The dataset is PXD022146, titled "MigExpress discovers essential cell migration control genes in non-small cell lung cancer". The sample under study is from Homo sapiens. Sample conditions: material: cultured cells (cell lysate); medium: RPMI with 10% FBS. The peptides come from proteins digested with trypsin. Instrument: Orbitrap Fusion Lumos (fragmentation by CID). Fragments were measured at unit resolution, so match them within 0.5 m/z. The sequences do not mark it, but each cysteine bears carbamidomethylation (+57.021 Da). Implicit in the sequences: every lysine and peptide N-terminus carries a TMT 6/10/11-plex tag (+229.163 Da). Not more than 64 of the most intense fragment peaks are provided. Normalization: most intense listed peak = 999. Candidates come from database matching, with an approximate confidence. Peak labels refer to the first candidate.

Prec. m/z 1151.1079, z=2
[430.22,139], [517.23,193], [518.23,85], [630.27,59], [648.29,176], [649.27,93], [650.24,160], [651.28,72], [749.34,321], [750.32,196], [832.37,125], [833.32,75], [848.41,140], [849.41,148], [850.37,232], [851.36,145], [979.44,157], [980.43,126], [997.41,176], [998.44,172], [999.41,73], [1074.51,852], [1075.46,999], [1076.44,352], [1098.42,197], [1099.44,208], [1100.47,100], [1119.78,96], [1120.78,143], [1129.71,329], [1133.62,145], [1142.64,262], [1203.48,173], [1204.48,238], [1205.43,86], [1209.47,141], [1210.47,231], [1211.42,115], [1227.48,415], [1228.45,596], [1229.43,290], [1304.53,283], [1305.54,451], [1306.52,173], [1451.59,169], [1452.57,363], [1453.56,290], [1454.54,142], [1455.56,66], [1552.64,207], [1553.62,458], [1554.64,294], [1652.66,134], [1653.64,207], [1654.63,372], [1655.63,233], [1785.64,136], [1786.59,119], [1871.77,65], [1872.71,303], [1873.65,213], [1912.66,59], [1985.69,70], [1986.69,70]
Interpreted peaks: 650.24: y5, 749.34: y6, 848.41: y7, 1074.51: y9, 1203.48: y10, 1304.53: y11, 1451.59: y12, 1653.64: y14, 1871.77: y16, 430.22: b2, 517.23: b3, 648.29: b4, 850.37: b6, 997.41: b7, 1098.42: b8, 1227.48: b9, 630.27: b4-18, 832.37: b6-18, 979.44: b7-18, 1209.47: b9-18, 1552.64: y13 or b12, 518.23: b3 M+1, 649.27: b4 M+1, 651.28: y5 M+1, 750.32: y6 M+1, 851.36: b6 M+1
Interpretation: SISMTTFTEPEVVFLQSR
ID confidence: 0.99
PTMs: only the fixed ones
Molecular formula: C100[13C]4H166N23[15N]O32S
Mass error: +3.8 ppm
Source protein: Arf-GAP domain and FG repeat-containing protein 2 (AGFG2, O95081)
Species: Homo sapiens
Observed mass: 2300.201 Da
Stretches of unproven order: S1-I2, P10-E11, F14-R18